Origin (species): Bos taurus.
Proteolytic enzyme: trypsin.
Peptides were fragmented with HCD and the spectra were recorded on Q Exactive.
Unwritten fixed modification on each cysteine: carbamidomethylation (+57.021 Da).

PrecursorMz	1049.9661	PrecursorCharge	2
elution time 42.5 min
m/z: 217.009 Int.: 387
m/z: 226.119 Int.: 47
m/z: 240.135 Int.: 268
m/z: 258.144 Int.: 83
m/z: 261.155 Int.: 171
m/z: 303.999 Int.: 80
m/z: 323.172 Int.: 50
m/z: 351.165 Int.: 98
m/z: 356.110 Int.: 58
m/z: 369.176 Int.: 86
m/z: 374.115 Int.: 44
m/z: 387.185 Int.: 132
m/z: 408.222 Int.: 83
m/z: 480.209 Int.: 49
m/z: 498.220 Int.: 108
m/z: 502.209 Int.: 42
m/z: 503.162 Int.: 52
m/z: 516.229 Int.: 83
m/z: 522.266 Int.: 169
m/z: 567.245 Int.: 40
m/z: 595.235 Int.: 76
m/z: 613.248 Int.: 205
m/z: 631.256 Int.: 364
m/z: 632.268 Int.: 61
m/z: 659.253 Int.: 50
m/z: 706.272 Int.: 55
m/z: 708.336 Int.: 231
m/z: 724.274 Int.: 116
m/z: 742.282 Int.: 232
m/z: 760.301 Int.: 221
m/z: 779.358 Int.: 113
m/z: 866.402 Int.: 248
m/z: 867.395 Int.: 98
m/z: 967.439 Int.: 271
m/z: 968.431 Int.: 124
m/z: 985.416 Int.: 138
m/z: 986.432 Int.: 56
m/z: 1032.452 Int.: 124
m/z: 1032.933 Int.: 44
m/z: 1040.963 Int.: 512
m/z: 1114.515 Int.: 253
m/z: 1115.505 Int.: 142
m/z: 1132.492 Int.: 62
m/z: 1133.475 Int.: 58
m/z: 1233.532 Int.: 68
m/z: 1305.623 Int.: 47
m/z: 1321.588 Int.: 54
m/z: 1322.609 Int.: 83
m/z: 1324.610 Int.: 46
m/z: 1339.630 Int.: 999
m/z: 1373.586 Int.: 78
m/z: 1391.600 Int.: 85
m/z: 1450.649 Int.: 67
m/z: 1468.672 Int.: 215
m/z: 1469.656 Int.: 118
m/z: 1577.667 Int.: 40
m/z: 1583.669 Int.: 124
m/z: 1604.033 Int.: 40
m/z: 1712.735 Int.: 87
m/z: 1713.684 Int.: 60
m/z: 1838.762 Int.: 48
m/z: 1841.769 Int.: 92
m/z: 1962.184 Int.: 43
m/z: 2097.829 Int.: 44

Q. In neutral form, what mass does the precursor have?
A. From (m/z − 1.00728) × 2 we get 2097.918 Da.

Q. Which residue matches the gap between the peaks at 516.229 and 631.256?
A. With a residue mass of 115.027, aspartate (D) matches the gap of 115.027.

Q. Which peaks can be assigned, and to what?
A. 226.12 is internal PQ, 240.14 is b(2)-H2O, 258.14 is b(2), 261.16 is y(2), 369.18 is b(3)-H2O, 387.19 is b(3), 408.22 is y(3), 498.22 is b(4)-H2O, 503.16 is internal EEDE, 516.23 is b(4), 522.27 is y(4), 613.25 is b(5)-H2O, 631.26 is b(5), 708.34 is y(6), 742.28 is b(6)-H2O, 760.30 is b(6), 779.36 is y(7), 866.40 is y(8), 967.44 is y(9), 985.42 is b(8), 1040.96 is parent-H2O²⁺, 1114.52 is y(10), 1132.49 is b(9), 1233.53 is b(10), 1322.61 is y(12)-NH3, 1339.63 is y(12), 1373.59 is b(12)-H2O, 1391.60 is b(12), 1450.65 is y(13)-H2O, 1468.67 is y(13), 1577.67 is b(14), 1583.67 is y(14), 1712.74 is y(15), 1838.76 is b(16), 1841.77 is y(16)

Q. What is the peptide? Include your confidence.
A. EKEEDEPQFTSAGENFNK (0.99)